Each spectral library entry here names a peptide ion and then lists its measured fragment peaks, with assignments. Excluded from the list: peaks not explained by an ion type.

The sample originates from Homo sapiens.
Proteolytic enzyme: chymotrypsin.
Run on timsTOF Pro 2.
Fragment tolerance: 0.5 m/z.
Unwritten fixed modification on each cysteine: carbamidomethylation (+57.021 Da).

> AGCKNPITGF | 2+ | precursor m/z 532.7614
223.14 10% (y2) | 324.19 30% (y3)
371.21 10% (b7^2) | 523.78 10% (parent-H2O^2)
611.27 6% (b6-NH3) | 628.31 12% (b6)
713.39 10% (a7) | 724.37 15% (b7-NH3)
741.38 100% (b7) | 742.38 27% (b7+i)
776.44 14% (y7) | 824.41 11% (b8-H2O)
842.43 35% (b8) | 843.42 12% (b8+i)
899.44 21% (b9) | 900.44 11% (b9+i)
ID confidence: 98%

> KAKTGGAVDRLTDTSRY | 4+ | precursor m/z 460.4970
425.24 11% (y3) | 428.27 24% (y7^2)
456.27 18% (parent-H2O^4) | 506.29 10% (y8^2)
526.29 29% (y4) | 563.80 50% (y9^2)
613.33 58% (y10^2) | 624.34 13% (y5-NH3)
641.31 15% (y5) | 677.36 25% (y12^2)
705.87 48% (y13^2) | 742.34 10% (y6)
756.39 100% (y14^2) | 855.43 14% (y7)
ID confidence: 99%

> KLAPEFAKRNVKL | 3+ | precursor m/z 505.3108
499.66 67% (parent-H2O^3) | 601.38 96% (y10^2)
627.89 37% (b11^2) | 636.89 100% (y11^2)
693.43 63% (y12^2) | 757.51 11% (y6 or b7)
828.54 17% (y7)
ID confidence: 99%

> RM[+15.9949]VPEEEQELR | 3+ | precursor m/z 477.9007
375.25 47% (a3) | 403.24 100% (b3)
404.25 21% (b3+i) | 417.28 28% (y3)
506.26 9% (y8-H2O^2) | 515.27 13% (y8^2)
528.30 31% (y4-NH3) | 545.33 78% (y4)
546.33 31% (y4+i) | 629.33 59% (b5 or b10^2)
656.35 8% (y5-H2O) | 674.37 53% (y5)
675.36 19% (y5+i) | 758.36 28% (b6)
759.37 13% (b6+i) | 785.39 15% (y6-H2O)
803.39 46% (y6) | 804.40 20% (y6+i)
887.40 10% (b7) | 932.43 16% (y7)
ID confidence: 99%